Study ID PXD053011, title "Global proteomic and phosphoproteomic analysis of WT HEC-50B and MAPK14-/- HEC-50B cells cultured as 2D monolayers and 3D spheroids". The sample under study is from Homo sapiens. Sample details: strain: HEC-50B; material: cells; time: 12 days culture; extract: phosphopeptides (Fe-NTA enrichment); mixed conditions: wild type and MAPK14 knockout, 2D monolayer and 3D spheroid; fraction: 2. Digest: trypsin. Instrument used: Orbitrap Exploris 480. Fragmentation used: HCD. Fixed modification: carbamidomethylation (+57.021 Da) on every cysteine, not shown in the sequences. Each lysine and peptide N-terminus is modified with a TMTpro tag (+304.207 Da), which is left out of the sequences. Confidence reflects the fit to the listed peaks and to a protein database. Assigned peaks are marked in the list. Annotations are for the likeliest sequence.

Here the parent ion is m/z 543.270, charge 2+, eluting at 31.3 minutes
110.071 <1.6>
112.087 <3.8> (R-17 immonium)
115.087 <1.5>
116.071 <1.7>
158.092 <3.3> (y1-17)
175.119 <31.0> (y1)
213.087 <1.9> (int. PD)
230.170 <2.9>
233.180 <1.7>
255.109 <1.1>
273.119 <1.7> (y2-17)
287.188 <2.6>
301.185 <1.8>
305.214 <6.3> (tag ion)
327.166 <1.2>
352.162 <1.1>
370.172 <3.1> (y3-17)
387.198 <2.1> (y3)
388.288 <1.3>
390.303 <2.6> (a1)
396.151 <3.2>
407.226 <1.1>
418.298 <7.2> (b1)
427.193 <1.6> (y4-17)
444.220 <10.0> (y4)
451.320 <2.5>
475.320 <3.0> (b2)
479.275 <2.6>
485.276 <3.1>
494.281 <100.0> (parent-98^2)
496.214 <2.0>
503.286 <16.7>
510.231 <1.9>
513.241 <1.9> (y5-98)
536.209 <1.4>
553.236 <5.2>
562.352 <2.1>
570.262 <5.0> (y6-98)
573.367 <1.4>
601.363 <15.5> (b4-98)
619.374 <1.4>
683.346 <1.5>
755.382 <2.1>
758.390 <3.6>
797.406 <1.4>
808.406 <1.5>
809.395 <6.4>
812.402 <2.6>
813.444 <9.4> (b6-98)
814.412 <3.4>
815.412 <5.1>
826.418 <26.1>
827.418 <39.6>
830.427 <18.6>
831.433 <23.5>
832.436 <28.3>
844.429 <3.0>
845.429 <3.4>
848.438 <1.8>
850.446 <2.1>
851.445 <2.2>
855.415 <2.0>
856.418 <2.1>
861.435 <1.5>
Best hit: LGS(ph)GPDR (99%)
Share of listed intensity explained: 46%; Bonds covered: 5 of 6; Protein match: PWWP domain-containing protein 2B (PWWP2B, Q6NUJ5); Residues: 204-210; Species: Homo sapiens; Stretches of unproven order: P5-D6